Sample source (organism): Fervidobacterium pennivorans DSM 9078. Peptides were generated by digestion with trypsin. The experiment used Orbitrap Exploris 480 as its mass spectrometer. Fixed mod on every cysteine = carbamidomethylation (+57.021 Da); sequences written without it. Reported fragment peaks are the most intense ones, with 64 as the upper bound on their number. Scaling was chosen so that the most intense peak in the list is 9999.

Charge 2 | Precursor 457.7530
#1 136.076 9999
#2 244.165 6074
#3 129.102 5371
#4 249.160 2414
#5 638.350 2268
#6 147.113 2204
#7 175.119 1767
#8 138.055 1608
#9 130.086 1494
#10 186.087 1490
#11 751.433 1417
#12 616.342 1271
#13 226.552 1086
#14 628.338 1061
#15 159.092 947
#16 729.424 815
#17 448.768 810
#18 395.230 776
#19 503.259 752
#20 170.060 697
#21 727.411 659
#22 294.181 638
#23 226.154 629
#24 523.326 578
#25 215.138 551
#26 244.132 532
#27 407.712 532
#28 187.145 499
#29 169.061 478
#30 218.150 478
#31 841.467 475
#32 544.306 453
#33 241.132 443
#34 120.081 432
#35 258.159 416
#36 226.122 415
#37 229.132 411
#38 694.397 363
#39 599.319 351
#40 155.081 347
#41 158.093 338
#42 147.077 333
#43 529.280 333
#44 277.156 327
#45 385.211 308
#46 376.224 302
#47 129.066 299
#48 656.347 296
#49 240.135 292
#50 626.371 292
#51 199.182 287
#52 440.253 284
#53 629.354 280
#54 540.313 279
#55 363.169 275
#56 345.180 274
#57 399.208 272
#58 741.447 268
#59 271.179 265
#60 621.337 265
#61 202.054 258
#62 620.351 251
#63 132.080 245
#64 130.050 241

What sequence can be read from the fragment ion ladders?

Precursor neutral mass is 913.491 Da (m/z 457.7530, charge state 2+).

y series read C-terminus first; origin at water plus a proton (19.018):
y1 147.113: +128.095 = K
y2 294.181: +147.068 = F
y3 395.230: +101.049 = T
y4 523.326: +128.096 = K
y5 638.350: +115.024 = D
y6 751.433: +113.083 = L/I
Remaining mass between the last y ion and MH+: 163.07 = Y

YLDKTFK matches; calculated mass 913.491 Da. These steps cannot tell L from I.

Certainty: 99%
Ions assigned: 120.08 immonium F; 129.10 y1-H2O; 130.09 y1-NH3; 136.08 immonium Y; 147.11 y1; 249.16 a2; 277.16 b2; 294.18 y2; 345.18 internal-DKT; 376.22 y6^2; 395.23 y3; 523.33 y4; 638.35 y5; 751.43 y6